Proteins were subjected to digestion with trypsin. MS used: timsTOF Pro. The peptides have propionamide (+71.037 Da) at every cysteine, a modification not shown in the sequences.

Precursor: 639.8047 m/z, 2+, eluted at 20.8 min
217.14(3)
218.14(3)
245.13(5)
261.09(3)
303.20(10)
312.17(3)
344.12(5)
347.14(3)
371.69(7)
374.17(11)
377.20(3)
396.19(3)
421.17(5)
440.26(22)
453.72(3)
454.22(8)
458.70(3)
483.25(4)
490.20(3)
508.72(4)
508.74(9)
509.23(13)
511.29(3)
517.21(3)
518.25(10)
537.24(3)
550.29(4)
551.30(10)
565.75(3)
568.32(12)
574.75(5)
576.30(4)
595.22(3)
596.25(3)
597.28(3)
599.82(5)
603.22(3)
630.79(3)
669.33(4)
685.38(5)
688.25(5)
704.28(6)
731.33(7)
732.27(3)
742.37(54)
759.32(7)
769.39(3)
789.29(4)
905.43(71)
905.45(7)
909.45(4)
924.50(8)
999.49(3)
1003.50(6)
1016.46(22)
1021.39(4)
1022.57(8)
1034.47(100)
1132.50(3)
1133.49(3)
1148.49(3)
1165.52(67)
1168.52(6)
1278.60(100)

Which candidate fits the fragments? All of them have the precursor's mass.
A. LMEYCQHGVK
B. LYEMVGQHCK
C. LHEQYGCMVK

A

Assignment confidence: 99%
Identified fragments: 245.13 -> b2, 303.20 -> y3, 371.69 -> y6^2+, 374.17 -> b3, 440.26 -> y4, 508.74 -> y8-18^2+, 509.23 -> y8-17^2+, 517.21 -> b8^2+, 537.24 -> b4, 551.30 -> y5-17, 568.32 -> y5, 574.75 -> y9-17^2+, 595.22 -> internal EYCQ, 630.79 -> prec-18^2+, 742.37 -> y6, 905.43 -> y7, 1016.46 -> y8-18, 1034.47 -> y8, 1132.50 -> b9, 1148.49 -> y9-17, 1165.52 -> y9, 1278.60 -> prec